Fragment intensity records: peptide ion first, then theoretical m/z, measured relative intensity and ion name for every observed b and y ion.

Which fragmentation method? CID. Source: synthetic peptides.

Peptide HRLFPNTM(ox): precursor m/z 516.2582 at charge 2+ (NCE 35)
-----
554.320/1.00 [b4]
478.197/0.89 [y4]
433.735/0.17 [b7^2]
765.415/0.13 [b6]
267.101/0.10 [y2]
294.167/0.10 [b2]
866.463/0.09 [b7]
407.251/0.08 [b3]
625.265/0.05 [y5]
738.349/0.05 [y6]
166.053/0.03 [y1]
383.211/0.02 [b6^2]
651.373/0.02 [b5]
894.450/0.02 [y7]
381.144/0.01 [y3]
-----

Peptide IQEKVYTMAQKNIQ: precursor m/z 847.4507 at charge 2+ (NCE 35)
-----
774.416/1.00 [b13^2]
1096.546/0.32 [y9]
717.874/0.23 [b12^2]
701.394/0.19 [y6]
933.482/0.17 [y8]
598.356/0.16 [b5]
761.419/0.16 [b6]
993.507/0.15 [b8]
1192.603/0.14 [b10]
1195.614/0.13 [y10]
726.879/0.11 [y12^2]
1064.544/0.11 [b9]
832.435/0.09 [y7]
1320.698/0.09 [b11]
502.298/0.08 [y4]
630.357/0.06 [y5]
662.358/0.06 [y11^2]
862.467/0.05 [b7]
371.193/0.04 [b3]
660.853/0.04 [b11^2]
499.287/0.03 [b4]
790.909/0.03 [y13^2]
1434.741/0.03 [b12]
1452.752/0.03 [y12]
1547.825/0.03 [b13]
467.245/0.02 [y8^2]
1323.709/0.02 [y11]
260.160/0.01 [y2]
374.203/0.01 [y3]
596.805/0.01 [b10^2]
-----

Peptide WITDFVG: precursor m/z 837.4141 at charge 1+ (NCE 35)
-----
762.382/1.00 [b6]
663.314/0.62 [b5]
516.245/0.11 [b4]
538.251/0.08 [y5]
401.218/0.04 [b3]
300.171/0.03 [b2]
-----

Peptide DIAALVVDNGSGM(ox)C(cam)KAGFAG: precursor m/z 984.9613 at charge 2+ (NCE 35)
-----
911.927/1.00 [b18^2]
947.445/0.97 [b19^2]
838.393/0.41 [b17^2]
583.345/0.25 [b6]
682.413/0.21 [b7]
809.882/0.18 [b16^2]
914.386/0.17 [y9]
1287.509/0.16 [y13]
710.329/0.14 [y7]
797.440/0.13 [b8]
1386.578/0.13 [y14]
484.277/0.12 [b5]
1058.439/0.12 [y11]
968.505/0.11 [b10]
1172.482/0.09 [y12]
1259.594/0.09 [b13]
1618.756/0.09 [b16]
1055.537/0.08 [b11]
1547.719/0.08 [b15]
927.448/0.07 [y19^2]
1001.418/0.07 [y10]
371.193/0.06 [b4]
550.298/0.06 [y6]
857.364/0.06 [y8]
774.363/0.05 [b15^2]
835.387/0.05 [y17^2]
1419.624/0.05 [b14]
1485.646/0.05 [y15]
422.203/0.04 [y5]
351.166/0.03 [y4]
1675.778/0.03 [b17]
300.155/0.02 [b3]
693.792/0.02 [y14^2]
743.327/0.02 [y15^2]
799.869/0.02 [y16^2]
870.906/0.02 [y18^2]
1112.558/0.02 [b12]
1598.730/0.01 [y16]
-----

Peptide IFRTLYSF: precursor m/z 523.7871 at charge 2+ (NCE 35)
-----
441.248/1.00 [b7^2]
881.488/0.66 [b7]
794.456/0.37 [b6]
166.086/0.26 [y1]
253.118/0.22 [y2]
631.393/0.22 [b5]
416.182/0.13 [y3]
417.261/0.09 [b3]
786.414/0.09 [y6]
467.245/0.05 [y7^2]
261.160/0.04 [b2]
397.732/0.04 [b6^2]
933.483/0.04 [y7]
630.313/0.03 [y5]
-----